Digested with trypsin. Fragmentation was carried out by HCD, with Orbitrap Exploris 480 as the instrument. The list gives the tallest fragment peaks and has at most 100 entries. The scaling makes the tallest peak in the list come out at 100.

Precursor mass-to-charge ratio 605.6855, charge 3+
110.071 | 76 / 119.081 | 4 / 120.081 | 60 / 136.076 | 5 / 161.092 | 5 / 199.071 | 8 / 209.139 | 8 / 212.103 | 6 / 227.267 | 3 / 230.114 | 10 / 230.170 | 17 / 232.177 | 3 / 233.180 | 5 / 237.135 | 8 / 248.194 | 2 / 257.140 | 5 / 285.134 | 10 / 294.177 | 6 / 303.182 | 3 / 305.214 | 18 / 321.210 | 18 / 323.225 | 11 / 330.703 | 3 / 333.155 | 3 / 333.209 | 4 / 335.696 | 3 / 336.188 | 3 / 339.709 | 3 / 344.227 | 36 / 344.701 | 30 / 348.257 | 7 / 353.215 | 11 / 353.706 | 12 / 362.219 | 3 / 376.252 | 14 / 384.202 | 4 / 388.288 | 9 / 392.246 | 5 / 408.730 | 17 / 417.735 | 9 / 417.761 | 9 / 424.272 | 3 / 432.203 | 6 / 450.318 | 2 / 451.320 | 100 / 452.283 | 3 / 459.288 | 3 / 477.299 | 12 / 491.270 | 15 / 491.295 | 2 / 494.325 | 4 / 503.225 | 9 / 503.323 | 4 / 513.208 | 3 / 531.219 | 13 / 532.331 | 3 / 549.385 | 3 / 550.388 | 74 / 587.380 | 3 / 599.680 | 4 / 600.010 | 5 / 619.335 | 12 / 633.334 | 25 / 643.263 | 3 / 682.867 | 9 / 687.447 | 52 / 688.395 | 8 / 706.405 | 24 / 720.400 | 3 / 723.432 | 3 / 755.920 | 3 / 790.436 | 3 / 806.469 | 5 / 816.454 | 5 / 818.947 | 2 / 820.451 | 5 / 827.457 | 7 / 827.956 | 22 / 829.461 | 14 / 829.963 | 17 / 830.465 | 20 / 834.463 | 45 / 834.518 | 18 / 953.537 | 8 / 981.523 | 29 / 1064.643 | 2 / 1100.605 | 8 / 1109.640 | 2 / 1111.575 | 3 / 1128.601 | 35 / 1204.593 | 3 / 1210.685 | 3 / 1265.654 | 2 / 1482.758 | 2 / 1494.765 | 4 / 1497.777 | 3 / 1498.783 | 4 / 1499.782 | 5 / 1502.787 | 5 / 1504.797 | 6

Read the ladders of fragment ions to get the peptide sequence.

Precursor at m/z 605.6855 and 3+, hence neutral mass 1814.035 Da.

y ions, from the C-terminus, starting at water plus a proton (19.018):
y1 451.320: +432.302 = K(+304.21)
y2 550.388: +99.068 = V
y3 687.447: +137.059 = H
y4 834.518: +147.071 = F
y6 1109.640: +275.122 = perhaps F + Q (order unknown)
y7 1210.685: +101.045 = T
Subtracting the last y ion from MH+: 604.36 = a gap (residues unknown)

Stepping through the b ions from the N-terminus, beginning from a proton (1.007):
b1 376.252: +375.245 = A with the terminal +304.21
b2 477.299: +101.047 = T
b4 706.405: +229.106 = perhaps Q + T (order unknown)
b5 834.463: +128.058 = Q
b6 981.523: +147.060 = F
b7 1128.601: +147.078 = F
b8 1265.654: +137.053 = H
The last b ion falls 531.38 short of MH+ minus water, which corresponds to perhaps K(+304.21) + V (order unknown)

Joining the ladders at b 477.299 and y 1210.685: 128.07 = Q

The peptide comes out as (tmtpro)-ATQTQFFHVK(tmtpro), calculated mass 1814.034 Da.

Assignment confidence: firm, 99%
Peak identities: immonium H 110.071 | immonium F 120.081 | int(HV-CO) 209.139 | int(TQ-H2O) 212.103 | int(TQ) 230.114 | int(HV) 237.135 | int(FH-CO) 257.140 | int(FH) 285.134 | cleaved tag 305.214 | y3^2 344.227 | a1 348.257 | b1 376.252 | int(FHV) 384.202 | y4^2 417.761 | int(FFH) 432.203 | y1 451.320 | b2-H2O 459.288 | b2 477.299 | y5^2 491.295 | y2 550.388 | prec-H2O^3 599.680 | prec-NH3^3 600.010 | b8^2 633.334 | b9^2 682.867 | y3 687.447 | b4-H2O 688.395 | b4 706.405 | y9^2 720.400 | a5 806.469 | b5-H2O 816.454 | b5 834.463 | y4 834.518 | a6 953.537 | b6 981.523 | a7 1100.605 | y6 1109.640 | b7-NH3 1111.575 | b7 1128.601 | y7 1210.685 | b8 1265.654